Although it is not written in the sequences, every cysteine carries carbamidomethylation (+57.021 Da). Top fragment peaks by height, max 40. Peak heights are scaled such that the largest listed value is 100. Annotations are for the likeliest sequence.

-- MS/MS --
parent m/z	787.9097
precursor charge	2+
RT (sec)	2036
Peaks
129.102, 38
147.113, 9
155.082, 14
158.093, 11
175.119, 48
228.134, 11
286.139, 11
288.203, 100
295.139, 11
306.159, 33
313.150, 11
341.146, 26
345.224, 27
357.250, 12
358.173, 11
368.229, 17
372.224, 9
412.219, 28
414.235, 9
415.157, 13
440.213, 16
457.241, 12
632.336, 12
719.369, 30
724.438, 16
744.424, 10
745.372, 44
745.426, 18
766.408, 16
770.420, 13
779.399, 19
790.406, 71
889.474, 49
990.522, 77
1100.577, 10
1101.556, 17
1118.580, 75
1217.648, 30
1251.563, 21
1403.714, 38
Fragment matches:
m/z 175.119: y1 +R
m/z 288.203: y2 +L
m/z 632.336: y5 +TQD
m/z 719.369: y6 +S
m/z 790.406: y7 +A
m/z 889.474: y8 +V
m/z 990.522: y9 +T
m/z 1118.580: y10 +Q
m/z 1217.648: y11 +V
m/z 1403.714: y13 +GE
m/z 358.173: b3 +[Carbamyl]-KGE
m/z 457.241: b4 +V
m/z 158.093: y1-NH3
m/z 1100.577: y10-H2O
m/z 1101.556: y10-NH3
m/z 341.146: b3-NH3
m/z 440.213: b4-NH3
m/z 779.399: prec-NH3++
m/z 228.134: int. VQ
m/z 286.139: int. GEV
What it could be:
  [Carbamyl]-KGEVQTVASTQDLR | 0.99
PTMs: carbamylation on the N-terminus
Molecular formula: C64H111N21O25
Theoretical neutral mass: 1573.8060 Da
Mass error: -0.7 ppm
Intensity explained: 65%
Cleavages seen: 10 of 13
Organism: Homo sapiens
Measured neutral mass: 1573.805 Da
Order not shown by the fragments: G2-E3, T10-D12

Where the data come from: The sample was obtained from Homo sapiens. Experimental condition: clinical group: histologically normal; time: adult; material: CD4+ T cells; extract: basic reversed-phase peptide fractionation; method: basic reversed-phase fractionation, LTQ Orbitrap Elite; fraction: 12. The digestion used trypsin. The peptide ions were fragmented by HCD.